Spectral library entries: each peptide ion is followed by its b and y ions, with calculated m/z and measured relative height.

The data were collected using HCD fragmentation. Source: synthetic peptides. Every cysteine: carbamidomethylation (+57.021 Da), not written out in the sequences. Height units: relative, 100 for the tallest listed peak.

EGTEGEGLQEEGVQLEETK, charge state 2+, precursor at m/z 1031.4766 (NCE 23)
147.113 14 [y1] | 248.160 45 [y2] | 288.119 5 [b3] | 377.203 51 [y3] | 417.162 29 [b4] | 474.183 9 [b5]
506.246 67 [y4] | 603.226 38 [b6] | 619.330 66 [y5] | 660.247 12 [b7] | 730.367 11 [y13^2] | 747.388 88 [y6]
773.331 45 [b8] | 794.889 5 [y14^2] | 823.399 42 [y15^2] | 846.457 23 [y7] | 887.921 31 [y16^2] | 901.390 40 [b9]
903.478 96 [y8] | 938.445 27 [y17^2] | 966.955 10 [y18^2] | 1030.432 36 [b10] | 1159.475 30 [b11] | 1161.563 95 [y10]
1216.496 5 [b12] | 1289.622 100 [y11] | 1315.565 30 [b13] | 1402.706 15 [y12] | 1443.623 17 [b14] | 1459.728 57 [y13]
1556.708 5 [b15] | 1588.770 4 [y14] | 1645.792 13 [y15]

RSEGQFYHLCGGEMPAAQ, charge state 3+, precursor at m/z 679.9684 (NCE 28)
147.076 48 [y1] | 218.114 28 [y2] | 373.183 2 [b3] | 386.203 15 [y4] | 503.230 7 [b8^2] | 558.263 2 [b5]
559.773 5 [b9^2] | 639.788 11 [b10^2] | 668.299 5 [b11^2] | 696.809 14 [b12^2] | 705.331 4 [b6] | 761.331 100 [b13^2]
826.851 78 [b14^2] | 868.395 8 [b7] | 875.377 10 [b15^2] | 910.896 21 [b16^2] | 946.414 11 [b17^2] | 1005.454 5 [b8]
1118.538 10 [b9]

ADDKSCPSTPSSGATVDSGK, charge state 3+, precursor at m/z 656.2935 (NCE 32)
147.113 3 [y1] | 187.071 12 [b2] | 291.166 15 [y3] | 302.098 3 [b3] | 339.132 3 [b6^2] | 406.193 10 [y4]
431.174 4 [b8^2] | 503.246 100 [y11^2] | 505.262 5 [y5] | 553.770 3 [y12^2] | 606.309 12 [y6] | 645.812 10 [y14^2]
677.256 31 [b6] | 734.368 20 [y8] | 774.309 3 [b7] | 821.400 35 [y9] | 861.341 5 [b8] | 908.432 34 [y10]
962.388 23 [b9] | 1005.485 99 [y11]

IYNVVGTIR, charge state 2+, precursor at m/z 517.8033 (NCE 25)
175.119 3 [y1] | 277.155 39 [b2] | 288.203 2 [y2] | 322.708 1 [y6^2] | 379.730 2 [y7^2] | 389.251 4 [y3]
391.198 41 [b3] | 446.272 50 [y4] | 461.261 6 [y8^2] | 490.266 18 [b4] | 545.341 83 [y5] | 589.334 4 [b5]
644.409 25 [y6] | 646.356 1 [b6] | 747.404 1 [b7] | 758.452 100 [y7] | 860.488 1 [b8] | 921.515 18 [y8]

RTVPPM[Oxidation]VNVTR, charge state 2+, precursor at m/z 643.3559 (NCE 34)
175.119 100 [y1] | 258.156 7 [b2] | 276.167 12 [y2] | 276.169 12 [b5^2] | 349.686 6 [b6^2] | 357.224 41 [b3]
375.235 5 [y3] | 416.721 6 [y7^2] | 456.242 6 [b8^2] | 465.247 23 [y8^2] | 489.278 4 [y4] | 588.346 5 [y5]
698.365 4 [b6] | 911.477 6 [b8] | 929.487 16 [y8] | 1129.603 5 [y10]

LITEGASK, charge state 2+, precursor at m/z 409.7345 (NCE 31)
147.113 45 [y1] | 227.175 16 [b2] | 234.145 28 [y2] | 305.182 4 [y3] | 362.203 32 [y4] | 491.246 10 [y5]
592.294 100 [y6] | 672.356 3 [b7] | 705.378 21 [y7]

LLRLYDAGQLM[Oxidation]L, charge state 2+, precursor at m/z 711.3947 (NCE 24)
132.102 1 [y1] | 227.175 3 [b2] | 279.137 100 [y2] | 383.277 11 [b3] | 392.221 48 [y3] | 423.248 1 [b7^2]
451.758 1 [b8^2] | 496.361 6 [b4] | 515.788 43 [b9^2] | 520.280 4 [y4] | 572.330 58 [b10^2] | 577.301 10 [y5]
598.311 2 [y10^2] | 645.847 59 [b11^2] | 648.339 7 [y6] | 654.853 2 [y11^2] | 659.424 20 [b5] | 763.365 7 [y7]
774.451 18 [b6] | 845.488 21 [b7] | 902.509 10 [b8] | 926.429 2 [y8] | 1030.568 64 [b9] | 1039.513 3 [y9]
1143.652 66 [b10] | 1195.614 3 [y10] | 1290.688 3 [b11] | 1308.698 1 [y11]

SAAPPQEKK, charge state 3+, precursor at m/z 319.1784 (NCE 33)
147.113 30 [y1] | 159.076 55 [b2] | 230.114 10 [b3] | 275.208 22 [y2] | 315.184 20 [y5^2] | 327.166 8 [b4]
363.711 38 [y6^2] | 404.250 14 [y3] | 424.219 4 [b5] | 532.309 9 [y4] | 629.362 100 [y5] | 726.414 18 [y6]

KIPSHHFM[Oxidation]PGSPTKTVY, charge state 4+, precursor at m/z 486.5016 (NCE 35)
182.081 100 [y1] | 242.186 24 [b2] | 281.150 5 [y2] | 332.169 33 [b8^3] | 350.698 9 [b6^2] | 354.700 54 [y6^2]
364.520 2 [b9^3] | 382.197 4 [y3] | 383.527 3 [b10^3] | 398.216 1 [y7^2] | 412.538 7 [b11^3] | 424.232 30 [b7^2]
475.253 6 [y9^2] | 497.750 83 [b8^2] | 510.292 13 [y4] | 563.330 5 [b5] | 574.787 7 [b10^2] | 611.340 14 [y5]
618.303 4 [b11^2] | 700.389 2 [b6] | 708.393 28 [y6] | 717.353 2 [b13^2] | 795.425 4 [y7] | 847.457 2 [b7]
851.406 3 [y15^2]